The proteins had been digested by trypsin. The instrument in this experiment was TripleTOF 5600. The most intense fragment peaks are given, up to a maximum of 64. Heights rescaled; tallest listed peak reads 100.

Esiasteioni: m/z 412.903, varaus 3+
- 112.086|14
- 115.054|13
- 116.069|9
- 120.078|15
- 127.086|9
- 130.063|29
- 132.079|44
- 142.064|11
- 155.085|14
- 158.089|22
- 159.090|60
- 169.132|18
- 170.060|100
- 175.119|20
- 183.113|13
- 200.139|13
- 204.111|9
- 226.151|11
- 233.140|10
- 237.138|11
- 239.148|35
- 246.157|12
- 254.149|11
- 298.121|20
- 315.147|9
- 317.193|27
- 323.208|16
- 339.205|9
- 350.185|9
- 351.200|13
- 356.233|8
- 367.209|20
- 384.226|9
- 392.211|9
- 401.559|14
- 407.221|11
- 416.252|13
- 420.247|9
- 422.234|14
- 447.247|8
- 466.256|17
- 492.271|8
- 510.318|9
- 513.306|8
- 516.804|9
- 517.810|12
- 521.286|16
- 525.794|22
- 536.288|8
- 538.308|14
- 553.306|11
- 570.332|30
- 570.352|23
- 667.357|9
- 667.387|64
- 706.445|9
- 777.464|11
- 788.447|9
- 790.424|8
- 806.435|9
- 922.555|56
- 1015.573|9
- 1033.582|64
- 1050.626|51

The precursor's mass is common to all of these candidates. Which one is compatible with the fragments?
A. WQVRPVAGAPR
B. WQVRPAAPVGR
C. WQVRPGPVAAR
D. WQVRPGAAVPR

C, namely WQVRPGPVAAR. Looking at matched b and y ions, we get 7 for A, 7 for B, 10 for C and 8 for D.

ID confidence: confident, 99%
Interpreted peaks:
112.086 imm(R-NH3)
159.090 imm(W)
175.119 y1
246.157 y2
254.149 internal GPV
298.121 b2-NH3
315.147 b2
317.193 y3
351.200 internal PGPV
407.221 precursor-NH3^3+
513.306 y5
553.306 y6-NH3
570.332 y6
667.357 b5
667.387 y7
922.555 y9
1033.582 y10-NH3
1050.626 y10